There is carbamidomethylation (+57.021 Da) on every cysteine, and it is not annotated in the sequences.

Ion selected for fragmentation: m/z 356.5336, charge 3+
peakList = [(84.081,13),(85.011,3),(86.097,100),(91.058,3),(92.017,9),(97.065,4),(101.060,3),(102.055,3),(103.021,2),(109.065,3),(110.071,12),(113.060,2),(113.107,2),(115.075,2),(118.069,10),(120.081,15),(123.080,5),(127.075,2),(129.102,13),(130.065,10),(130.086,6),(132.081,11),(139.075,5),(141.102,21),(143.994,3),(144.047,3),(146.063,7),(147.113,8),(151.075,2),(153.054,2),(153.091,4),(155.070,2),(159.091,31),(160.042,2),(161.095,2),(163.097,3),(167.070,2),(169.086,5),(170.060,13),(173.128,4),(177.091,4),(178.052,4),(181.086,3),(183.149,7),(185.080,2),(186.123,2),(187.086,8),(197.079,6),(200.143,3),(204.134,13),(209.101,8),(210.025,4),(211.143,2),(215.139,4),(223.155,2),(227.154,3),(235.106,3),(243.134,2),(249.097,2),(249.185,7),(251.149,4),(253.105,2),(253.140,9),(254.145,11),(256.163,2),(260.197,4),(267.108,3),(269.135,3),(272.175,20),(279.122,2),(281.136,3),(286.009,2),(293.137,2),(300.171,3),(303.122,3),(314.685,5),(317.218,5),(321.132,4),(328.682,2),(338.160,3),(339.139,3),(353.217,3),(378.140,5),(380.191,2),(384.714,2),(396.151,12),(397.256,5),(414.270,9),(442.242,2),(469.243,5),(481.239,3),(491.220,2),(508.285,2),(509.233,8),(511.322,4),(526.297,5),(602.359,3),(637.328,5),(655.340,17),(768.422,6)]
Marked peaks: 84.081 K-NH3 immonium; 86.097 L/I immonium; 102.055 E immonium; 110.071 H immonium; 129.102 y1-H2O; 130.086 y1-NH3; 147.113 y1; 159.091 W immonium; 260.197 y2; 272.175 a2; 300.171 b2; 378.140 int(EEH-H2O); 380.191 int(EHI); 384.714 y6++; 396.151 int(EEH); 397.256 y3; 469.243 y7-NH3++; 508.285 y4-H2O; 509.233 int(IEEH); 526.297 y4; 637.328 y5-H2O; 655.340 y5; 768.422 y6
Interpretation: LWIEEHIK 0.99
Explained intensity: 45%; Bonds covered: 6 of 7; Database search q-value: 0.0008; Order not shown by the fragments: L1-W2

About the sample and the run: The origin of the sample is Arabidopsis thaliana. Cleaved with trypsin. Instrument: Q Exactive, HCD.